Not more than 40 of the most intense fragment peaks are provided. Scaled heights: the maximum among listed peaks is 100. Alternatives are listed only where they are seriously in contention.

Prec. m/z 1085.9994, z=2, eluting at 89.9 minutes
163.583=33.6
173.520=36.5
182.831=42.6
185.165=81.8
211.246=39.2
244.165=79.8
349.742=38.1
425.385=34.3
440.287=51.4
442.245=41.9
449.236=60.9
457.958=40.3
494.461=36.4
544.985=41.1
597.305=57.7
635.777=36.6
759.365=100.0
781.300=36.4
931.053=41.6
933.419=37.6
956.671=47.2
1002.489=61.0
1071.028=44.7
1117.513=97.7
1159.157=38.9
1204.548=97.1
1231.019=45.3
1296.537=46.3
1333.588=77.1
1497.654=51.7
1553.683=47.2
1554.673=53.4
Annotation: a2 185.17; y4 449.24; y6 759.37; y9 1002.49; y10 1117.51; y11 1204.55; b13-NH3 1296.54; y12 1333.59; y14 1553.68
Peptide matches:
1) IVANGYGYESN(deam)GSVYFNTSK - 0.90
PTMs: deamidation on N11 | Precursor mass error: -0.6 ppm | Intensity explained: 40% | Bonds covered: 7 of 19 | Protein match: Cysteine--tRNA ligase, cytoplasmic (CARS1, A0A671X7Q2) | Organism: Sparus aurata

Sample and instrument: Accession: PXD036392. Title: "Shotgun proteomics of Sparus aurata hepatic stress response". The origin of the sample is Sparus aurata. The sample: material: liver; trial: net handling; time: 45 days. enzyme=trypsin. Instrument used: Q Exactive.